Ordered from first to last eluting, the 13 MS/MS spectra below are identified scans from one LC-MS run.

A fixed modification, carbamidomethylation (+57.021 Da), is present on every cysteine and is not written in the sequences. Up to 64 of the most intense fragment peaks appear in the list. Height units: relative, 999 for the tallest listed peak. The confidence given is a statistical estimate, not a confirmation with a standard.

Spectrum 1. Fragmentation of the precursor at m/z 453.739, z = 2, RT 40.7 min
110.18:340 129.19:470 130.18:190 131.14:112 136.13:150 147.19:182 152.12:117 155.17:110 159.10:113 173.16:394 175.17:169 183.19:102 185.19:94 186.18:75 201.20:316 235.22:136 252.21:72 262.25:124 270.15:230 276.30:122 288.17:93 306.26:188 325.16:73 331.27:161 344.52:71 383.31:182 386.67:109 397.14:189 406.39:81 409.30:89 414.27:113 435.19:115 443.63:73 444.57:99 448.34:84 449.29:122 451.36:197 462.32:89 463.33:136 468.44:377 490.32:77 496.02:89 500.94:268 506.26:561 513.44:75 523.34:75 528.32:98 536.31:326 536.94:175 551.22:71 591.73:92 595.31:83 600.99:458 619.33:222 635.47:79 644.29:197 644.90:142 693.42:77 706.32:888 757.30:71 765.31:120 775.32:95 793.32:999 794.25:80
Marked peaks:
y(1) 175.17
y(2) 306.26
y(3) 435.19
y(4) 506.26
y(5) 619.33
y(6) 706.32
y(7) 793.32
b(2) 201.20
b(3) 288.17
b(2)-H2O 183.19
b(3)-H2O 270.15
b(4)-H2O 383.31
a(2) 173.16
y(7) iso1 794.25
Rank 1: ISSIAEMR, probability 0.99
Calculated mass: 905.4641 Da
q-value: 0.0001
Residues whose order the peaks leave open: none

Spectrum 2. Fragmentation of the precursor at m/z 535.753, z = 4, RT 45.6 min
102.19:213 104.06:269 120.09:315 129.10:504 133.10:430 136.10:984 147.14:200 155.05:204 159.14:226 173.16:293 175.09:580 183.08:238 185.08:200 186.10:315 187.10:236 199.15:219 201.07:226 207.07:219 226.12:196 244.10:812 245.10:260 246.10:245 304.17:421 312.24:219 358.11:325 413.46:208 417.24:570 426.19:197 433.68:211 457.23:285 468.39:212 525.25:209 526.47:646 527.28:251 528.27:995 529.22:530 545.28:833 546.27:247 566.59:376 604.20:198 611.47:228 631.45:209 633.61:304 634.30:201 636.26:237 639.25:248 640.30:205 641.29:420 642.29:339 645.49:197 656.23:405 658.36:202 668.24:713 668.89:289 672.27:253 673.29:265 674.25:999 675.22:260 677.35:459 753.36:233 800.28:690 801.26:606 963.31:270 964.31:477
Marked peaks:
y(1) 175.09
y(2) 304.17
y(3) 417.24
y(4) 545.28
y(5) 674.25
y(13)^2 753.36
b(11)^2 633.61
b(12)^2 677.35
b(3)-NH3 358.11
imm(M) 104.06
y(4) iso1 546.27
y(5) iso1 675.22
Rank 1: MNELM[Oxidation]AHHTGQSLEQIER, probability 0.85; alternatively M[Oxidation]NELMAHHTGQSLEQIER, probability 0.10
Positional isomers that this scan does not fully resolve.
Calculated mass: 2138.9837 Da
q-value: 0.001
Residues whose order the peaks leave open: M1-M5, A6-Q11

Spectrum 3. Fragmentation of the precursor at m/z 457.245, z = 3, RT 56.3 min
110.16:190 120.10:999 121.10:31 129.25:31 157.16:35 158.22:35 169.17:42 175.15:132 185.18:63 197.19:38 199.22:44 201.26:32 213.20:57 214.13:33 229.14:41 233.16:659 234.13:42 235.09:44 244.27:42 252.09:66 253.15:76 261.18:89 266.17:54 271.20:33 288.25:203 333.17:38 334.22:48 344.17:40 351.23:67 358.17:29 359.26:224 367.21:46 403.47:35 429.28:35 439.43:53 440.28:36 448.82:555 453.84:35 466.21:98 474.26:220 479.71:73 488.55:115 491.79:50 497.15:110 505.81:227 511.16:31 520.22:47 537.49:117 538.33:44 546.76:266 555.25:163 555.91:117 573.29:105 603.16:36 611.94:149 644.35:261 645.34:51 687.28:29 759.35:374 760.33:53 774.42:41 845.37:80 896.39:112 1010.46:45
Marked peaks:
y(1) 175.15
y(2) 288.25
y(3) 359.26
y(5) 573.29
y(6) 644.35
y(7) 759.35
y(9) 1010.46
y(9)^2 505.81
y(10)^2 555.25
y(11)^2 611.94
b(2) 261.18
y(1)-H2O 157.16
y(2)-NH3 271.20
a(2) 233.16
y(8)^2 or b(8)^2 448.82
y(4) or b(4) 474.26
y(10)-NH3^2 or y(10)-H2O^2 546.76
y(8) or b(8) 896.39
imm(H) 110.16
imm(F) 120.10
y(6) iso1 645.34
y(7) iso1 760.33
Rank 1: FIVNHDAVDALR, probability 0.99
Calculated mass: 1368.7150 Da
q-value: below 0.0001
Residues whose order the peaks leave open: N4-H5, V8-D9

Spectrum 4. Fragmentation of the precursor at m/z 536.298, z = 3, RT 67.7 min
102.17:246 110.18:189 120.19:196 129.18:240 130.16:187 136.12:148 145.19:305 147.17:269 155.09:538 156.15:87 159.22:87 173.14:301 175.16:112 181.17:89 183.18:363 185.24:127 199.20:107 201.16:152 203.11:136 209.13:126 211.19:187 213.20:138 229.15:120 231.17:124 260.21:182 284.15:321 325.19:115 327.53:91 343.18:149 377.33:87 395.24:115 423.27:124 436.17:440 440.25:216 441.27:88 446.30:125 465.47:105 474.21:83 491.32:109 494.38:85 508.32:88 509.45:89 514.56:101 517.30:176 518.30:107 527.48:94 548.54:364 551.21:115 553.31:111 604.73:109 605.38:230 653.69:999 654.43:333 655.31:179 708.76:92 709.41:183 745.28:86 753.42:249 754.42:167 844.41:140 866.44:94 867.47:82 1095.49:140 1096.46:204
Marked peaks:
y(1) 147.17
y(2) 260.21
y(4) 446.30
y(5) 517.30
y(6) 654.43
y(7) 753.42
y(7)^2 377.33
y(9)^2 491.32
y(10)^2 548.54
y(12)^2 653.69
y(12)^3 436.17
b(2) 173.14
b(2)-H2O 155.09
b(3)-H2O 284.15
a(2) 145.19
imm(H) 110.18
y(6) iso1 655.31
Rank 1: ATEPLNDIVHASVLK, probability 0.99
Calculated mass: 1605.8726 Da
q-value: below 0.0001
Residues whose order the peaks leave open: A1-T2, P4-L5, D7-I8, S12-V13

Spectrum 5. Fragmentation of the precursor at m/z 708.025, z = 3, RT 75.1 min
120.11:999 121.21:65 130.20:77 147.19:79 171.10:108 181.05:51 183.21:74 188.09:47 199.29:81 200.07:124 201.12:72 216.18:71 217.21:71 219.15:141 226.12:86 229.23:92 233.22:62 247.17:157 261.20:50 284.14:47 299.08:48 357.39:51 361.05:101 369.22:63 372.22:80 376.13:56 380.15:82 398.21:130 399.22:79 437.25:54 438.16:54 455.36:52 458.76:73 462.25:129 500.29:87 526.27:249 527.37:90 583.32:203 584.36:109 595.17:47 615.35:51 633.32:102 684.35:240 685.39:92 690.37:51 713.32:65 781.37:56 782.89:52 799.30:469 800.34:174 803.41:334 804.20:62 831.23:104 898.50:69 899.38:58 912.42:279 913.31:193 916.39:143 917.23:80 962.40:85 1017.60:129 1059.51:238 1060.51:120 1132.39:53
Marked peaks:
y(1) 147.19
y(3) 372.22
y(5) 526.27
y(6) 583.32
y(7) 684.35
y(8) 799.30
y(9) 912.42
y(10) 1059.51
y(15)^2 782.89
y(16)^2 831.23
b(2) 247.17
b(3) 361.05
b(4) 462.25
b(9) 916.39
y(8)-H2O 781.37
b(7)-H2O 713.32
b(9)-H2O 898.50
a(2) 219.15
imm(F) 120.11
y(5) iso1 527.37
y(7) iso1 685.39
y(8) iso1 800.34
y(9) iso1 913.31
b(9) iso1 917.23
y(10) iso1 1060.51
Rank 1: VFNTPTAQGFFLDTGPGPQK, probability 0.99
Calculated mass: 2121.0531 Da
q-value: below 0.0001
Taxon: Salmonella phage
Residues whose order the peaks leave open: V1-F2, T6-G9, P16-G17, P18-Q19

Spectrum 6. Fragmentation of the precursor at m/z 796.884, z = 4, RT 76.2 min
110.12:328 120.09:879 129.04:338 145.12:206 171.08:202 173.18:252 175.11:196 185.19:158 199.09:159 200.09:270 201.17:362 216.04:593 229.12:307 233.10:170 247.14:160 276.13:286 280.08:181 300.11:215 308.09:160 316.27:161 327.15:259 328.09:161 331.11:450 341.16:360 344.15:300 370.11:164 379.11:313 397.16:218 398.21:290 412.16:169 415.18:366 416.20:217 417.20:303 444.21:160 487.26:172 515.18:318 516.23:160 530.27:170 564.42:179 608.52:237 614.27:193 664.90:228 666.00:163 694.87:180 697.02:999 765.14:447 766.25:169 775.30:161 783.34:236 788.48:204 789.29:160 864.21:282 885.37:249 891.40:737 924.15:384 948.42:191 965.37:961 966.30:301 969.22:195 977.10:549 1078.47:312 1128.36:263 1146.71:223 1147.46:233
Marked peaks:
y(1) 175.11
y(2) 276.13
y(9) 965.37
y(10) 1078.47
y(18)^2 977.10
y(21)^2 1147.46
y(24)^3 891.40
y(25)^3 924.15
b(2) 145.12
b(3) 216.04
b(4) 344.15
b(5) 415.18
b(4)-NH3 327.15
b(5)-H2O 397.16
b(5)-NH3 398.21
b(15)^2 or y(21)^3 765.14
y(8) or y(16)^2 864.21
imm(H) 110.12
imm(F) 120.09
y(9) iso1 966.30
Rank 1: SGAQAVCFAPDKPQADVINHLTGEAMAETR, probability 0.99
Calculated mass: 3183.5077 Da
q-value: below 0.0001
Residues whose order the peaks leave open: S1-G2, C7-A9, P10-K12, P13-H20, T22-E28

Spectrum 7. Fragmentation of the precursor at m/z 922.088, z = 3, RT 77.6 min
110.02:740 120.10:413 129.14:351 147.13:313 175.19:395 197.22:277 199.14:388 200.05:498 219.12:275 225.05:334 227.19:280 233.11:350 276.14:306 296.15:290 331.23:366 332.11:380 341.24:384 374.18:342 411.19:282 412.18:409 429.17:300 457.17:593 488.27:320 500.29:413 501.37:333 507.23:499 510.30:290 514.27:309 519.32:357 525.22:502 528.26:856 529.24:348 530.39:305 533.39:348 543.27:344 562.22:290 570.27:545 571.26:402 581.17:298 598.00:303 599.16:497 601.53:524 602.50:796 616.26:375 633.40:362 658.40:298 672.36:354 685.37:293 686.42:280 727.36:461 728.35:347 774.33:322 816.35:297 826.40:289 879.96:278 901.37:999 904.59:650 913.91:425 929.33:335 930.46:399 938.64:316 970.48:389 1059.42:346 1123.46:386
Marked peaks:
y(1) 175.19
y(2) 276.14
y(4) 570.27
y(5) 685.37
y(7) 929.33
y(9) 1123.46
y(9)^2 562.22
b(2) 233.11
b(4) 457.17
b(5) 528.26
b(7) 727.36
b(8) 826.40
b(13)^2 658.40
b(5)-H2O 510.30
b(6)-H2O 581.17
a(4) 429.17
imm(H) 110.02
imm(F) 120.10
b(5) iso1 529.24
Rank 1: TMSHAAQVASAM[Oxidation]ILAAAGHEDDFM[Oxidation]TR, probability 0.99
Calculated mass: 2763.2415 Da
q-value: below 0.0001
Taxon: Salmonella phage
Residues whose order the peaks leave open: T1-M2, S3-H4, A6-Q7, A9-I13, L14-A17, G18-H19, E20-D21, F23-M24

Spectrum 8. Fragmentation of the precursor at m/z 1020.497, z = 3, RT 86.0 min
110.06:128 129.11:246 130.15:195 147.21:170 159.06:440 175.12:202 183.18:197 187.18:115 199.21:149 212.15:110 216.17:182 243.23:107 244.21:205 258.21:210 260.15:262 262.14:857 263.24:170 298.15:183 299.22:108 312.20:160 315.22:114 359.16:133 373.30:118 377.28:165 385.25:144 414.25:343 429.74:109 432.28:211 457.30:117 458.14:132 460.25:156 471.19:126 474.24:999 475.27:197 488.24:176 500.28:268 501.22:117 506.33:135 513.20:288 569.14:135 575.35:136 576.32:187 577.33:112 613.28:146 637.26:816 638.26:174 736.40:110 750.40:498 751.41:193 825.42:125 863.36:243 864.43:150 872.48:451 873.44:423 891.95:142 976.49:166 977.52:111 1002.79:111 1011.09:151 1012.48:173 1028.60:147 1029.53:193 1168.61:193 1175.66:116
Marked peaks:
y(1) 175.12
y(2) 262.14
y(3) 377.28
y(4) 474.24
y(5) 637.26
y(6) 750.40
y(7) 863.36
y(8) 976.49
y(3)-H2O 359.16
b(4)-H2O 414.25
b(5)-H2O 513.20
y(7)^2 or b(4) 432.28
imm(W) 159.06
y(4) iso1 475.27
y(5) iso1 638.26
y(6) iso1 751.41
y(7) iso1 864.43
y(8) iso1 977.52
Rank 1: DSQTVNAGNNPITWQSGANQLILYPDSR, probability 0.90
Calculated mass: 3058.4744 Da
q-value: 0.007
Taxon: Salmonella phage
Residues whose order the peaks leave open: D1-Q20

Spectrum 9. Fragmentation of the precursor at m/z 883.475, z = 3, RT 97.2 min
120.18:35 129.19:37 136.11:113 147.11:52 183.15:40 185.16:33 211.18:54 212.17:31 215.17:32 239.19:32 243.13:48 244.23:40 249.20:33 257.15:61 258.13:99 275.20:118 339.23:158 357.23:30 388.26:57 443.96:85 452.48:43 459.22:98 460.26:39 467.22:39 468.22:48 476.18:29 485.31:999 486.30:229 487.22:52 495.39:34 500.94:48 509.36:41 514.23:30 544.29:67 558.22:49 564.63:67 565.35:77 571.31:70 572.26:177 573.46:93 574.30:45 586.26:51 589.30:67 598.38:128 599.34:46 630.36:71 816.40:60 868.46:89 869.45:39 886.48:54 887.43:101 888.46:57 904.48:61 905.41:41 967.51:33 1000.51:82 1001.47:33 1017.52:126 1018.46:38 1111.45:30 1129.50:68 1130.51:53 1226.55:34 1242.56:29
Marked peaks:
y(1) 147.11
y(2) 275.20
y(3) 388.26
y(4) 485.31
y(4)^2 243.13
y(5) 598.38
y(8) 868.46
y(11) 1226.55
b(3) 339.23
b(4) 476.18
b(5) 589.30
b(8) 904.48
b(9)^2 509.36
b(11)^2 630.36
y(2)-H2O 257.15
y(2)-NH3 258.13
y(4)-NH3 468.22
b(4)-NH3 459.22
b(5)-H2O 571.31
b(5)-NH3 572.26
b(8)-H2O 886.48
b(8)-NH3 887.43
b(8)-H2O^2 443.96
b(9)-NH3 1000.51
imm(F) 120.18
imm(Y) 136.11
b(4)-NH3 iso1 460.26
y(4) iso1 486.30
y(5) iso1 599.34
y(8) iso1 869.45
b(8)-NH3 iso1 888.46
b(8) iso1 905.41
b(9)-NH3 iso1 1001.47
Rank 1: QPLHIPFAIELYDNEGNVIPLQK, probability 0.99
Calculated mass: 2647.4010 Da
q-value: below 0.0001
Residues whose order the peaks leave open: Q1-L3, P6-A8, E10-L11, D13-E15, G16-V18

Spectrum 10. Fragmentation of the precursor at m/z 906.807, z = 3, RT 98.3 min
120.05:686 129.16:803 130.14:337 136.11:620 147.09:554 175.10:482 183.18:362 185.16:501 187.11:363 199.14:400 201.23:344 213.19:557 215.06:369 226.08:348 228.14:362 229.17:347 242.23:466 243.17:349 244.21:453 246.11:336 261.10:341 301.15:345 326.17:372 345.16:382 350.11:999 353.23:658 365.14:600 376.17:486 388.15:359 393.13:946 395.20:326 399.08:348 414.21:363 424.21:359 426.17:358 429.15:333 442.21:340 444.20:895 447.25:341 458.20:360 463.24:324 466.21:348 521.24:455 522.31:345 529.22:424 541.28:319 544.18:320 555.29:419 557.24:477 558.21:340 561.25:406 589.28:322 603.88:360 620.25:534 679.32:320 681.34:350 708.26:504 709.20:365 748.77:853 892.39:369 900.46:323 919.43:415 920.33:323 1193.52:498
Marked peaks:
y(1) 147.09
y(3) 376.17
y(4) 447.25
y(8) 919.43
y(14)^2 748.77
b(3) 429.15
b(7)^2 424.21
b(9)^2 555.29
b(16)^2 900.46
imm(F) 120.05
imm(Y) 136.11
Rank 1: KHYPSYAFDLPPQALADLMLATQK, probability 0.90
Calculated mass: 2717.3887 Da
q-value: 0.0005
Residues whose order the peaks leave open: K1-Y3, P4-A7, F8-D9, P11-A16, D17-L20, T22-Q23

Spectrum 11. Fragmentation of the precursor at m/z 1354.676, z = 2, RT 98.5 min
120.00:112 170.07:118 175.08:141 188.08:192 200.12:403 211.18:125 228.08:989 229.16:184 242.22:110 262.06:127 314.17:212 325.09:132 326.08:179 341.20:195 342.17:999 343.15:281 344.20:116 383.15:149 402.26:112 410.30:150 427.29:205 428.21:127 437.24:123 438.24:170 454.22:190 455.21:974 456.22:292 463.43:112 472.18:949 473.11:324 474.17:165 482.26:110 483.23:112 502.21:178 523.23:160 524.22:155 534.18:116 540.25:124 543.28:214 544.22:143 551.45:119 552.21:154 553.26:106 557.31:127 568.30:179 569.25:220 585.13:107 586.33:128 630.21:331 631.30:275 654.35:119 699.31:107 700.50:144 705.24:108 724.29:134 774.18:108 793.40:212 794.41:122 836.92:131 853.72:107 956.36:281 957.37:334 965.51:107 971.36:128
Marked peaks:
y(2) 262.06
y(4) 472.18
y(5) 543.28
y(6) 630.21
y(7) 793.40
y(8) 956.36
b(2) 228.08
b(3) 342.17
b(4) 455.21
b(5) 568.30
b(6) 699.31
y(4)-H2O 454.22
b(3)-NH3 325.09
b(4)-H2O 437.24
b(4)-NH3 438.24
a(2) 200.12
a(3) 314.17
a(4) 427.29
a(5) 540.25
b(4) iso1 456.22
y(4) iso1 473.11
y(7) iso1 794.41
Rank 1: NLNIIMGDDLATPVDAVYYSAPLDK, probability 0.90
Calculated mass: 2707.3415 Da
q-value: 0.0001
Taxon: Salmonella phage
Residues whose order the peaks leave open: N1-L2, G7-V17, P22-L23, D24-K25

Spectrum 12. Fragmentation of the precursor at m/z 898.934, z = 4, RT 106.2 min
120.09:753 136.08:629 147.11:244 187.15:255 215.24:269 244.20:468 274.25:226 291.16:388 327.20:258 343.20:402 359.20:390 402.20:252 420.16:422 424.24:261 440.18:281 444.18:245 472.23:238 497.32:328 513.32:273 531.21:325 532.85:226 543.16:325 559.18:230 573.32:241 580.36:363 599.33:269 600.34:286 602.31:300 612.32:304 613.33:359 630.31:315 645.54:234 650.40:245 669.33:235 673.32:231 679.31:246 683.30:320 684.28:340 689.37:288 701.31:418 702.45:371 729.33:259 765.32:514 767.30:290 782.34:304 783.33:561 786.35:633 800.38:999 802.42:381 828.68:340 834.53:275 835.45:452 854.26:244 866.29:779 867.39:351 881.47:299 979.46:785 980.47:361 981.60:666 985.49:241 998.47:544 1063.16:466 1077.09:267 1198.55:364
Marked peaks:
y(1) 147.11
y(3) 291.16
y(4) 420.16
y(6) 650.40
y(7) 765.32
y(8) 866.29
y(9) 979.46
b(4) 327.20
b(5) 440.18
b(11) 985.49
b(17)^2 786.35
b(20)^2 981.60
b(21)^2 1063.16
y(2)-NH3 187.15
y(4)-H2O 402.20
a(8) 729.33
imm(F) 120.09
imm(Y) 136.08
y(8) iso1 867.39
y(9) iso1 980.47
Rank 1: TPGAIM[Oxidation]LGGGNPAHIPAM[Oxidation]QDYFQTLLTDMVESGK, probability 0.90
Calculated mass: 3591.7048 Da
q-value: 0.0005
Residues whose order the peaks leave open: T1-A4, M6-N11, P12-A17, M18-D20, F22-L25, M29-V30, S32-G33

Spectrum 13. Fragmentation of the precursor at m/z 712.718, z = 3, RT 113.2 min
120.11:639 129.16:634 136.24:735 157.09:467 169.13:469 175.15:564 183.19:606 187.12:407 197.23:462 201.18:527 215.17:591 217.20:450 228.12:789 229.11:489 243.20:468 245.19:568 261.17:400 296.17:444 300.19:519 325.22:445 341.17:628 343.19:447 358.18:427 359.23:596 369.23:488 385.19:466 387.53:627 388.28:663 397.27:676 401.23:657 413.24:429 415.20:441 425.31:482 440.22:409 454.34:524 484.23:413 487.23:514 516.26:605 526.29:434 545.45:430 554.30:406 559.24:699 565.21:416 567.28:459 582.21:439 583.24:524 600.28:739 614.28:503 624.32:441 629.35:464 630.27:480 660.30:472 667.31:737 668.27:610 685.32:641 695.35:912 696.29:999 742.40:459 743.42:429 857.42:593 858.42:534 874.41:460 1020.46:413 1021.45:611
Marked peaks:
y(1) 175.15
y(3) 401.23
y(4) 516.26
y(5) 629.35
y(6) 742.40
y(7) 857.42
y(8) 1020.46
b(2) 261.17
imm(Y) 136.24
Rank 1: LM[Oxidation]SLQQGAISAYDLLDLLR, probability 0.90
Calculated mass: 2135.1296 Da
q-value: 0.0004
Residues whose order the peaks leave open: L1-M2, S3-A11

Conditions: The sample analysed here came from Salmonella phage SPN3US. Conditions of this sample: material: cells; medium: M9CA medium with glucose. Enzymatic digestion was performed using trypsin. The data come from Orbitrap Fusion Lumos. Fragments were measured at unit resolution, so match them within 0.5 m/z.